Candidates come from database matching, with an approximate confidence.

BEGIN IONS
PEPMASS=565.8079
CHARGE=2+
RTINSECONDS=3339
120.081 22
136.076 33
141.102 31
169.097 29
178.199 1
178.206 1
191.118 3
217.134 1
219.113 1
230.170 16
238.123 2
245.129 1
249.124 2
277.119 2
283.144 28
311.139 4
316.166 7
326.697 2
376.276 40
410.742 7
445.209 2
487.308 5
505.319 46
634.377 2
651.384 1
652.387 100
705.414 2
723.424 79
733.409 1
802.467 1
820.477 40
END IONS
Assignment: YFPAFEK[TMT6plex] [99%]
PTMs: a TMT 6/10/11-plex tag on K7; Calculated monoisotopic mass: 1129.6011 Da; Mass error: +0.1 ppm; Share of listed intensity explained: 98%; Backbone bonds with an ion: 5 of 6; Protein: Glutathione S-transferase A3 (Gsta3, P30115); Location: 132-138; Taxon: Mus musculus; Measured neutral mass: 1129.601 Da; Residues the ladder does not order: Y1-F2
Assignments: 120.081 is imm F, 136.076 is imm Y, 141.102 is internal PA-CO, 169.097 is internal PA, 191.118 is internal AF-CO, 217.134 is internal FP-CO, 219.113 is internal AF, 230.170 is intact tag, 245.129 is internal FP, 249.124 is internal FE-CO, 277.119 is internal FE, 283.144 is a2+, 311.139 is b2+, 316.166 is internal FPA, 376.276 is y1+, 410.742 is y5++, 445.209 is internal PAFE, 487.308 is y2-H2O+, 505.319 is y2+, 634.377 is y3-H2O+, 652.387 is y3+, 705.414 is y4-H2O+, 723.424 is y4+, 802.467 is y5-H2O+, 820.477 is y5+

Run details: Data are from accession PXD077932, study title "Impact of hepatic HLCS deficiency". The sample analysed here came from Mus musculus. The sample: run type: fraction series; material: liver; genotype: Hlcs floxed; time: 24 h fasted; tmt mix: eGFP-injected control and iCre-injected Hlcs liver knockout; fraction: 4. Proteins were proteolysed with trypsin. The spectra come from Orbitrap Fusion Lumos, and fragmentation was by HCD.